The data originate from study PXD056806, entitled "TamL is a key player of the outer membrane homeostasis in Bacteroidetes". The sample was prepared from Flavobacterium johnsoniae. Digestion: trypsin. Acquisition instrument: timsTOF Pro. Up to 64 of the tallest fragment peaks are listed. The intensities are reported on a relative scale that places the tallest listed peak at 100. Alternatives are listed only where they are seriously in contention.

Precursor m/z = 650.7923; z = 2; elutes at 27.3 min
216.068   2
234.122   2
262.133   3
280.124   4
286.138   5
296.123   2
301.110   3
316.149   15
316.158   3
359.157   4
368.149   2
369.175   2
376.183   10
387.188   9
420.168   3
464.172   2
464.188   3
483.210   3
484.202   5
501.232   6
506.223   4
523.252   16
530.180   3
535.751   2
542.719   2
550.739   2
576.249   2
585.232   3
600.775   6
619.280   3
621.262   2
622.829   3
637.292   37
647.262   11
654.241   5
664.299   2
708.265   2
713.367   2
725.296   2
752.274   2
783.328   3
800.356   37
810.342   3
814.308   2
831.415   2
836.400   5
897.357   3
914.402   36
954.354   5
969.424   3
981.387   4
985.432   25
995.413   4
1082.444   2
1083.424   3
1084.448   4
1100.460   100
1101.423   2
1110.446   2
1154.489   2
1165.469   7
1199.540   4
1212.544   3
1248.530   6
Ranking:
#1 TVDANYNFNDK	99%
PTMs: none
Calculated monoisotopic mass: 1299.5731 Da
Precursor mass error: -2.4 ppm
Bond coverage: 9 of 10
Cleavage: one end was not made by the enzyme
Residues whose order the peaks leave open: N9-D10
Explained peaks:
- 1100.460: y9
- 637.292: y5
- 800.356: y6
- 914.402: y7
- 985.432: y8
- 523.252: y4
- 316.149: b3
- 647.262: b6-NH3
- 376.183: y3
- 387.188: b4
- 501.232: b5
- 484.202: b5-NH3
- 286.138: internal-VDA
- 359.157: y3-NH3
- 1199.540: y10
- 506.223: y4-NH3
- 1083.424: y9-NH3
- 783.328: y6-NH3
- 483.210: b5-H2O
- 619.280: y5-H2O
- 897.357: y7-NH3
- 1082.444: y9-H2O
- 1154.489: b10
- 664.299: b6
- 369.175: b4-H2O
- 550.739: y9 2+